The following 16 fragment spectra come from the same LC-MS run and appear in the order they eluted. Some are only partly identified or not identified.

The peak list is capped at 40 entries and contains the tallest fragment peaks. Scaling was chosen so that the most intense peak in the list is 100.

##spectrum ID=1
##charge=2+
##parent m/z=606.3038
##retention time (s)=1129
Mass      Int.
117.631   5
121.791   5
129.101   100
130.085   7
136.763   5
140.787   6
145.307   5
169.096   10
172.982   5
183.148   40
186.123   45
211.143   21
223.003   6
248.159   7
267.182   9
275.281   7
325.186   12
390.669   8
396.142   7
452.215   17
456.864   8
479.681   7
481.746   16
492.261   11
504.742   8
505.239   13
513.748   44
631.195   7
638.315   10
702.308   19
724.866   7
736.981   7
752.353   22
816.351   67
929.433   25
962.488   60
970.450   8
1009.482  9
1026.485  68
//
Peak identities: 248.159 -> y2 +TK | 452.215 -> y4 +GM[+15.9949] | 702.308 -> y6 +SY | 816.351 -> y7 +N | 929.433 -> y8 +L | 1026.485 -> y9 +P | 513.748 -> y9²⁺ | 186.123 -> b2 +GK | 129.101 -> y1-H2O | 130.085 -> y1-NH3 | 638.315 -> y6-CH4SO | 752.353 -> y7-CH4SO | 962.488 -> y9-CH4SO | 481.746 -> y9-CH4SO²⁺ | 504.742 -> y9-H2O²⁺ | 505.239 -> y9-NH3²⁺ | 169.096 -> b2-NH3 | 183.148 -> internal PL-CO | 211.143 -> internal PL | 325.186 -> internal PLN
Proposed peptides:
* GKPLNSYGM[+15.9949]TK - very high

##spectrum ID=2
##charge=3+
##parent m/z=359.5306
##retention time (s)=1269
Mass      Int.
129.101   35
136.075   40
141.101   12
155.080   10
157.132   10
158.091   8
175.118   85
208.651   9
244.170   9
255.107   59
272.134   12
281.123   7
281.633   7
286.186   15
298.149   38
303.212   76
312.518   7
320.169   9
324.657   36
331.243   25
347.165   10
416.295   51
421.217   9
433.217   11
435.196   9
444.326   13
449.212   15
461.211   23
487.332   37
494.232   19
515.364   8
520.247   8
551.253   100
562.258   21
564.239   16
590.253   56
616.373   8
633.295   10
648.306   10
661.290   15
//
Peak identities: 303.212 -> y2 +RK | 416.295 -> y3 +I | 208.651 -> y3²⁺ | 487.332 -> y4 +A | 244.170 -> y4²⁺ | 590.253 -> b6 | 661.290 -> b7 +A | 129.101 -> y1-H2O | 286.186 -> y2-NH3 | 562.258 -> a6 | 633.295 -> a7
Proposed peptides:
* FADNAAAIRK - high
Apparently also in the isolation window: APGFGDR (2+), giving 175.118 -> y1 | 347.165 -> y3 | 494.232 -> y4 | 551.253 -> y5 | 648.306 -> y6

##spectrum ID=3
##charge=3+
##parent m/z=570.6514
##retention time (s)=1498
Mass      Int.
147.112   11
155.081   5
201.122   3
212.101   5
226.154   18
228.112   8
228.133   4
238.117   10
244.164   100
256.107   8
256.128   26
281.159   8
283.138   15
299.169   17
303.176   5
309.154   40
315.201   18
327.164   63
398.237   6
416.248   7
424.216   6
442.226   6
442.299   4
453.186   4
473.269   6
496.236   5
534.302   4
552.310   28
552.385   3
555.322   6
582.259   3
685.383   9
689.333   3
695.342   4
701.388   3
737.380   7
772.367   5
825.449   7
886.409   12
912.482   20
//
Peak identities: 147.112 -> y1 +K | 555.322 -> y5 | 825.449 -> y8 +GNV | 912.482 -> y9 +S | 685.383 -> b6 | 201.122 -> y2-NH3
Proposed peptides:
* LKDINTISGNVSHIAK - high

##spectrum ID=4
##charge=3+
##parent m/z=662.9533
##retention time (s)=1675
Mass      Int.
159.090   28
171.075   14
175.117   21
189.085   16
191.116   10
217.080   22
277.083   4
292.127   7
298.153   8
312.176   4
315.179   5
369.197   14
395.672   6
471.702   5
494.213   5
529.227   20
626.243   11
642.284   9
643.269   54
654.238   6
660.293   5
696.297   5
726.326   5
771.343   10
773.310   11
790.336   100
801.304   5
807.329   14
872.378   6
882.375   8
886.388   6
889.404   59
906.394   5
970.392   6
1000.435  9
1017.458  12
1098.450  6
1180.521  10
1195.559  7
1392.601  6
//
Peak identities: 175.117 -> y1 +R | 312.176 -> y2 +H | 369.197 -> y3 +G | 529.227 -> y4 +C[+57.0215] | 643.269 -> y5 +N | 790.336 -> y6 +F | 395.672 -> y6²⁺ | 889.404 -> y7 +V | 1017.458 -> y8 +Q | 1180.521 -> y9 +Y | 217.080 -> b2 +TD | 660.293 -> b5 +WKE | 807.329 -> b6 +M[+15.9949] | 970.392 -> b7 +Y | 1098.450 -> b8 +Q | 626.243 -> y5-NH3 | 773.310 -> y6-NH3 | 872.378 -> y7-NH3 | 1000.435 -> y8-NH3 | 1392.601 -> y11-CH4SO | 642.284 -> b5-H2O | 906.394 -> b7-CH4SO | 189.085 -> a2 | 277.083 -> internal EM[+15.9949] | 292.127 -> internal YQ | 315.179 -> internal WK | 159.090 -> imm W
Proposed peptides:
* TDWKEM[+15.9949]YQVFNC[+57.0215]GHR - very high

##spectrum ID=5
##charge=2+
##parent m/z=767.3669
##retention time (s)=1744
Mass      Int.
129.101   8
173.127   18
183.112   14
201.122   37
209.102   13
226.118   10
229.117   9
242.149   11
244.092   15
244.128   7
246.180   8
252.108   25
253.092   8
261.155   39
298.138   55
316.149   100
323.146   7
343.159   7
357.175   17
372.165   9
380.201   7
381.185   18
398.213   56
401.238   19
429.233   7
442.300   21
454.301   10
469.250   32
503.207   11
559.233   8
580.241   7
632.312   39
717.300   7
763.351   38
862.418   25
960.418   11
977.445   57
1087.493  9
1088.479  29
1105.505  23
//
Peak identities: 261.155 -> y2 +NK | 398.213 -> y3 +H | 469.250 -> y4 +A | 632.312 -> y5 +Y | 763.351 -> y6 +M | 862.418 -> y7 +V | 977.445 -> y8 +D | 1105.505 -> y9 +Q | 201.122 -> b2 +LS | 316.149 -> b3 +D | 429.233 -> b4 +L | 129.101 -> y1-H2O | 244.128 -> y2-NH3 | 380.201 -> y3-H2O | 381.185 -> y3-NH3 | 960.418 -> y8-NH3 | 1087.493 -> y9-H2O | 1088.479 -> y9-NH3 | 183.112 -> b2-H2O | 298.138 -> b3-H2O | 173.127 -> a2 | 401.238 -> a4 | 209.102 -> internal AH | 229.117 -> internal DL | 242.149 -> internal LQ | 244.092 -> internal QD | 252.108 -> internal HN | 323.146 -> internal AHN | 343.159 -> internal QDV | 357.175 -> internal DLQ | 372.165 -> internal YAH | 503.207 -> internal MYAH
Proposed peptides:
* LSDLQDVMYAHNK - very high

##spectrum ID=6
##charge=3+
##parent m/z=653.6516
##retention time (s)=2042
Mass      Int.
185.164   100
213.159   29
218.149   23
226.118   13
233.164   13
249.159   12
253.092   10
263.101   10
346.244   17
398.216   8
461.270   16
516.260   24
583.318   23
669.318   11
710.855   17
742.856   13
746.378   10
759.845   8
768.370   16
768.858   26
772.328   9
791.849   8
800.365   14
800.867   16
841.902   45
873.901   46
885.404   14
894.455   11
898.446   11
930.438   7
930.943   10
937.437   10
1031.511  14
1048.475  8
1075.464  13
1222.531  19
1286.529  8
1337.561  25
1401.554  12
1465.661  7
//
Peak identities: 218.149 -> y2 +AK | 346.244 -> y3 +K | 461.270 -> y4 +D | 669.318 -> y11²⁺ | 742.856 -> y12²⁺ +F | 800.365 -> y13²⁺ +D | 873.901 -> y14²⁺ +F | 930.438 -> y15²⁺ +L | 213.159 -> b2 +VL | 710.855 -> y12-CH4SO²⁺ | 768.370 -> y13-CH4SO²⁺ | 791.849 -> y13-NH3²⁺ | 841.902 -> y14-CH4SO²⁺ | 898.446 -> y15-CH4SO²⁺ | 185.164 -> a2 | 263.101 -> internal FD | 800.867 -> y13²⁺ iso1 | 930.943 -> y15²⁺ iso1
Proposed peptides:
* VLFDFLREEM[+15.9949]SDDKAK - very high

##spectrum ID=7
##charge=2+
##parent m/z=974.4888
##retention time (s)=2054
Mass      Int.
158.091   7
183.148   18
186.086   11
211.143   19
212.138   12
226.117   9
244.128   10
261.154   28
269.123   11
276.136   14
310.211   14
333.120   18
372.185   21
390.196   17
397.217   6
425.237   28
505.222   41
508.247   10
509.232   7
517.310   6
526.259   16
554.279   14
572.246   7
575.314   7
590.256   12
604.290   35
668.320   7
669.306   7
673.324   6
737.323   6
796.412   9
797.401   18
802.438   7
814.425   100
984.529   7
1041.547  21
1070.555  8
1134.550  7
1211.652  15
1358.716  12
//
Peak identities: 261.154 -> y2 +NK | 390.196 -> y3 +E | 505.222 -> y4 +D | 604.290 -> y5 +V | 814.425 -> y7 +PI | 984.529 -> y9 +GI | 1041.547 -> y10 +G | 1211.652 -> y12 +GI | 1358.716 -> y13 +F | 186.086 -> b2 +NA | 333.120 -> b3 +M[+15.9949] | 590.256 -> b5 +KE | 737.323 -> b6 +F | 1134.550 -> b11 | 244.128 -> y2-NH3 | 372.185 -> y3-H2O | 796.412 -> y7-H2O | 797.401 -> y7-NH3 | 269.123 -> b3-CH4SO | 397.217 -> b4-CH4SO | 526.259 -> b5-CH4SO | 572.246 -> b5-H2O | 673.324 -> b6-CH4SO | 1070.555 -> b11-CH4SO | 158.091 -> a2 | 183.148 -> internal IP-CO | 211.143 -> internal IP | 276.136 -> internal M[+15.9949]K | 310.211 -> internal PIV | 425.237 -> internal PIVD | 554.279 -> internal PIVDE | 668.320 -> internal PIVDEN
Proposed peptides:
* NAM[+15.9949]KEFGIGGIPIVDENK - very high

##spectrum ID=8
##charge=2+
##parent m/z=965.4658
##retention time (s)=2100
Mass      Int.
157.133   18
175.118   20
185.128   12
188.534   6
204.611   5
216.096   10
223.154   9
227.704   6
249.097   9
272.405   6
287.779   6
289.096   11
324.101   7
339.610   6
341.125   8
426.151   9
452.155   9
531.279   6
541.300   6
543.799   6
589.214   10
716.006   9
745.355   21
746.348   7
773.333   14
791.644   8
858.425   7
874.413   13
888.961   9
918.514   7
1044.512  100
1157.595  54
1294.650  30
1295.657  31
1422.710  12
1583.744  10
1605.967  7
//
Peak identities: 175.118 -> y1 +R | 874.413 -> y6 | 1044.512 -> y8 +GI | 1157.595 -> y9 +I | 1294.650 -> y10 +H | 1422.710 -> y11 +Q | 185.128 -> b2 +AI | 773.333 -> b6 | 157.133 -> a2 | 289.096 -> internal C[+57.0215]Q | 324.101 -> internal YC[+57.0215] | 426.151 -> internal C[+57.0215]QH | 452.155 -> internal YC[+57.0215]Q | 589.214 -> internal YC[+57.0215]QH | 1295.657 -> y10 iso1
Proposed peptides:
* AIYC[+57.0215]QHIGIEYMYIR - very high

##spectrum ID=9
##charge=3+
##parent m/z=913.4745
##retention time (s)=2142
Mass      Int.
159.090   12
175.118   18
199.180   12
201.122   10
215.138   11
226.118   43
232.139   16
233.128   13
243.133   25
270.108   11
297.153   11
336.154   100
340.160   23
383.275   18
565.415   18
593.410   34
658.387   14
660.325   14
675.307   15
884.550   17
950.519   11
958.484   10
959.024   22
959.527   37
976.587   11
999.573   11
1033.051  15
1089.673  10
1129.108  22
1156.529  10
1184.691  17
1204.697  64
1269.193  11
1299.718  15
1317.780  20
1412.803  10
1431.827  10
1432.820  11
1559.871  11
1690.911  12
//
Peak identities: 336.154 -> y3 +PGY | 675.307 -> y6 +PQN | 383.275 -> b3 +ILR | 593.410 -> b5 +PI | 976.587 -> b9 | 1089.673 -> b10 +L | 1204.697 -> b11 +D | 1317.780 -> b12 +L | 1431.827 -> b13 +N | 1559.871 -> b14 +Q | 959.024 -> b17²⁺ +NKD | 950.519 -> b17-NH3²⁺ | 199.180 -> a2 | 565.415 -> a5 | 226.118 -> internal PQ | 340.160 -> internal PQN | 959.527 -> b17²⁺ iso1 | 1432.820 -> b13 iso1
Proposed peptides:
* ILRPIPQSALDLNQNKDFPQNPGY - high

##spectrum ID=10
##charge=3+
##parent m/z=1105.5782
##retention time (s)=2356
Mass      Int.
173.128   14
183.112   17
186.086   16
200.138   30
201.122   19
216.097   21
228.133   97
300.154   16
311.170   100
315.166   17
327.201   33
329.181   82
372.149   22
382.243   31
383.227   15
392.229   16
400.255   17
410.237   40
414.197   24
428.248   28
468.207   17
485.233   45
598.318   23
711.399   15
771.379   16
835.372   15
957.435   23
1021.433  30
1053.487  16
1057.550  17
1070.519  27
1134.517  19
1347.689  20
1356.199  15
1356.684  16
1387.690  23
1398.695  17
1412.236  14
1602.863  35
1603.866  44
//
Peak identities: 835.372 -> y6 | 1021.433 -> y8 +GE | 1134.517 -> y9 +L | 1387.690 -> y25²⁺ | 228.133 -> b2 +LN | 329.181 -> b3 +T | 428.248 -> b4 +V | 957.435 -> y8-CH4SO | 1070.519 -> y9-CH4SO | 311.170 -> b3-H2O | 410.237 -> b4-H2O | 200.138 -> a2 | 400.255 -> a4 | 173.128 -> internal TV-CO | 183.112 -> internal TV-H2O | 186.086 -> internal AN | 201.122 -> internal TV | 216.097 -> internal NT | 300.154 -> internal ADI | 315.166 -> internal NTV | 372.149 -> internal ANAD | 414.197 -> internal NADI
Proposed peptides:
* LNTVIANADIIITTTGNKDIVLGEHFEQM[+15.9949]K - low

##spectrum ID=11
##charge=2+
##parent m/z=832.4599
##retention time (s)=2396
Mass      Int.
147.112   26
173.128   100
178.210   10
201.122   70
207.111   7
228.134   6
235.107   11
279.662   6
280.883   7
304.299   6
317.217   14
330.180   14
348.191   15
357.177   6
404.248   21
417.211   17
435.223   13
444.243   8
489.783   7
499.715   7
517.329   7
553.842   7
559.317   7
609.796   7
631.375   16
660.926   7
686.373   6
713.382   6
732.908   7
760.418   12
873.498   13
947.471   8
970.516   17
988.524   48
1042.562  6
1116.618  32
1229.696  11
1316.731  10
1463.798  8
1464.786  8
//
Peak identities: 147.112 -> y1 +K | 317.217 -> y3 +GI | 404.248 -> y4 +S | 517.329 -> y5 +L | 631.375 -> y6 +N | 760.418 -> y7 +E | 873.498 -> y8 +L | 988.524 -> y9 +D | 1116.618 -> y10 +K | 1229.696 -> y11 +I | 1316.731 -> y12 +S | 1463.798 -> y13 +F | 201.122 -> b2 +TV | 348.191 -> b3 +F | 435.223 -> b4 +S | 970.516 -> y9-H2O | 330.180 -> b3-H2O | 417.211 -> b4-H2O | 444.243 -> b8-NH3²⁺ | 173.128 -> a2 | 207.111 -> internal FS-CO | 228.134 -> internal NL | 235.107 -> internal FS | 357.177 -> internal LEN
Proposed peptides:
* TVFSIKDLENLSGIK - very high

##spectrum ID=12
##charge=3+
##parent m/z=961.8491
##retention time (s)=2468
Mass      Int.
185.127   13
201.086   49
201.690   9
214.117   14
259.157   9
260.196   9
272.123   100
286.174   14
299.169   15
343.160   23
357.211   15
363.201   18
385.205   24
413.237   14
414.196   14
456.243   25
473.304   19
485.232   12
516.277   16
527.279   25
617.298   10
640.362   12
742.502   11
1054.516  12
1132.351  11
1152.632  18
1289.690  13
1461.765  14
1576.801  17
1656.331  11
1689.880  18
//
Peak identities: 260.196 -> y2 +LK | 473.304 -> y4 +NV | 1152.632 -> y11 | 1289.690 -> y12 +H | 1461.765 -> y14 +TA | 1576.801 -> y15 +D | 1689.880 -> y16 +I | 201.086 -> b2 +AE | 272.123 -> b3 +A | 385.205 -> b4 +L | 357.211 -> a4 | 185.127 -> internal AL | 214.117 -> internal VN | 299.169 -> internal VAAG | 343.160 -> internal AGVD | 413.237 -> internal EALV
Proposed peptides:
* AEALVAAGVDAIIIDTAHGHTEGVVNVLK - high

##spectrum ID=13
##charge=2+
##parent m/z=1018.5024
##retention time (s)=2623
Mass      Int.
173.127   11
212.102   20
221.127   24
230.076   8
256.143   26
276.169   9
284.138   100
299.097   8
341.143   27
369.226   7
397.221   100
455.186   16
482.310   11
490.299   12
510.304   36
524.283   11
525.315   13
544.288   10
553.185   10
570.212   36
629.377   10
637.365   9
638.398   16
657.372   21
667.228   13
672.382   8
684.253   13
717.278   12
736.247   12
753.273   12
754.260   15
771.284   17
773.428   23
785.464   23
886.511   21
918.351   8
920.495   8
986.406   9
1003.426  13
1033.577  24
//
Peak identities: 1003.426 -> y9 | 773.428 -> b6 | 886.511 -> b7 +I | 1033.577 -> b8 +F | 986.406 -> y9-NH3 | 221.127 -> a2
Proposed peptides:
* TFKPWIIFPNENDNSLT - low

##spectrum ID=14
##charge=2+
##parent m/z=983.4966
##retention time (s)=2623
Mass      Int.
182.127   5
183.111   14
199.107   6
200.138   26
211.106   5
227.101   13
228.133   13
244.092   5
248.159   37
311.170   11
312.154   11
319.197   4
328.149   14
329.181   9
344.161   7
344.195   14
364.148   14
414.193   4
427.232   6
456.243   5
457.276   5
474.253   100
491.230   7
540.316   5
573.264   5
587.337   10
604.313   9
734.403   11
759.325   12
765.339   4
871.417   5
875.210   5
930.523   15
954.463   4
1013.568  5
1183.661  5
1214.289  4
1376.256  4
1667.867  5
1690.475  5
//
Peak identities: 248.159 -> y2 +TK | 474.253 -> y4 +PE | 587.337 -> y5 +I | 734.403 -> y6 +F | 930.523 -> y8 +PV | 228.133 -> b2 +QV | 329.181 -> b3 +T | 456.243 -> y4-H2O | 1013.568 -> y9-CH4SO | 1183.661 -> y11-CH4SO | 211.106 -> b2-NH3 | 311.170 -> b3-H2O | 312.154 -> b3-NH3 | 573.264 -> b5-H2O | 759.325 -> b7-NH3 | 200.138 -> a2 | 199.107 -> internal PE-CO | 227.101 -> internal PE | 244.092 -> internal DQ | 328.149 -> internal PET | 344.161 -> internal M[+15.9949]PV | 344.195 -> internal PVF | 364.148 -> internal TFD | 414.193 -> internal DQGI | 457.276 -> internal PVFI | 491.230 -> internal M[+15.9949]PVF
Proposed peptides:
* QVTFDQGIM[+15.9949]PVFIPETK - high

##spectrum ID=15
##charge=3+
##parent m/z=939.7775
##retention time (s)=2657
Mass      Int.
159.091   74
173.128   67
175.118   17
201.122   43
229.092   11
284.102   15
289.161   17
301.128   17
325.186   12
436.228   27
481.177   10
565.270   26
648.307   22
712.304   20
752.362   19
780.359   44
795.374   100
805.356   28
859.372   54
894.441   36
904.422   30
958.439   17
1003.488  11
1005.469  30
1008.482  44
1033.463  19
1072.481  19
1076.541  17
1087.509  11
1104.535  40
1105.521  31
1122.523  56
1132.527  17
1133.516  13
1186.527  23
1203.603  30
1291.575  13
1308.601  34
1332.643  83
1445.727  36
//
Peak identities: 175.118 -> y1 +R | 289.161 -> y2 +N | 436.228 -> y3 +F | 565.270 -> y4 +E | 712.304 -> y5 +M[+15.9949] | 859.372 -> y6 +F | 958.439 -> y7 +V | 1072.481 -> y8 +N | 1186.527 -> y9 +N | 201.122 -> b2 +SL | 780.359 -> b7 | 1005.469 -> b9 +PQ | 1104.535 -> b10 +V | 1203.603 -> b11 +V | 1332.643 -> b12 +E | 1445.727 -> b13 +I | 648.307 -> y5-CH4SO | 795.374 -> y6-CH4SO | 894.441 -> y7-CH4SO | 1008.482 -> y8-CH4SO | 1122.523 -> y9-CH4SO | 1308.601 -> y10-CH4SO | 1087.509 -> b10-NH3 | 173.128 -> a2 | 752.362 -> a7 | 1076.541 -> a10 | 229.092 -> internal NN | 301.128 -> internal WN | 325.186 -> internal PQV | 481.177 -> internal NNDH | 159.091 -> imm W
Proposed peptides:
* SLVNNDHPQVVEIWNNVFM[+15.9949]EFNR - very high

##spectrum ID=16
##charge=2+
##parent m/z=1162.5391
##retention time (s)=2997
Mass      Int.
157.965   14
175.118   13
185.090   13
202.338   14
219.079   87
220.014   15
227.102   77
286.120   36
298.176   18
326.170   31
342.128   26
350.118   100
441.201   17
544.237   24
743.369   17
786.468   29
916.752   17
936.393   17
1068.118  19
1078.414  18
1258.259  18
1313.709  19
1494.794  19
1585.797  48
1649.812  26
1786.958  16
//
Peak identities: 786.468 -> y7 | 1649.812 -> y14 | 219.079 -> b2 +M[+15.9949]A | 350.118 -> b3 +M | 286.120 -> b3-CH4SO | 326.170 -> internal PEV | 342.128 -> internal PED | 441.201 -> internal VPED
Proposed peptides:
* M[+15.9949]AMPEVPEDIFM[+15.9949]DGLNELLK - low

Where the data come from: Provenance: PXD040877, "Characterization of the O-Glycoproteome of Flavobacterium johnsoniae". Taxon: Flavobacterium johnsoniae UW101. Conditions of this sample: strain: UW101; material: soluble fraction; extract: SDS-PAGE gel bands, trypsin digest. Enzyme used for proteolysis: trypsin. The mass spectrometer used for acquisition was Orbitrap Fusion Lumos.